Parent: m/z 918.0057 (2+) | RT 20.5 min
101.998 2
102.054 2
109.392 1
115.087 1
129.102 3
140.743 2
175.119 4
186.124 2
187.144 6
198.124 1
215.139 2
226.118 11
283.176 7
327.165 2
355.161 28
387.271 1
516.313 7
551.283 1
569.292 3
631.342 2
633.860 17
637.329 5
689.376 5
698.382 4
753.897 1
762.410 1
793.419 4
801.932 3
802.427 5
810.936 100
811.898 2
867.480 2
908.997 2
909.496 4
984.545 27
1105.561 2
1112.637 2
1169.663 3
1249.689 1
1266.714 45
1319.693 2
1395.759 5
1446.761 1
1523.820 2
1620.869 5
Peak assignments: y1+ 175.12, y3+ 387.27, y4+ 516.31, y5+ 631.34, y8+ 984.55, y9+ 1112.64, y10+ 1169.66, y11+ 1266.71, y11++ 633.86, y12+ 1395.76, y12++ 698.38, y13+ 1523.82, y13++ 762.41, y14+ 1620.87, y14++ 810.94, y15++ 867.48, b2+ 215.14, b5+ 569.29, b12+ 1319.69, y11-NH3+ 1249.69, y12-H2O++ 689.38, y13-NH3++ 753.90, y14-H2O++ 801.93, y14-NH3++ 802.43, b5-H2O+ 551.28, a2+ 187.14, precursor-H2O++ 909.00, precursor-NH3++ 909.50, internal-GK 186.12, internal-PQ-CO 198.12, internal-PQ 226.12, internal-PGK 283.18, internal-PQE 355.16, internal-PQEPGK 637.33, imm(E) 102.05
Best hit: TLPQEPGKPQKDEVLR - confident
PTMs: none | Elemental formula: C80H135N23O26 | Share of listed intensity explained: 94% | Bonds covered: 12 of 15 | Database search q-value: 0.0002 | Protein: Microtubule-associated protein 1A (MAP1A, P78559) | Residues: 1124-1139 | Neutral mass: 1833.997 Da | Stretches of unproven order: P9-K11, V14-L15

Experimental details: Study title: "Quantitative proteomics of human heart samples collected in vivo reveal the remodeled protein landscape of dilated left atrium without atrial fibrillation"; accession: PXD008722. Source organism: Homo sapiens. Experimental condition: material: right atrium biopsy; clinical group: mitral valve regurgitation; fraction: 9. Cleaved with trypsin. The peptide ions were fragmented by HCD; the mass spectrometer was Q Exactive.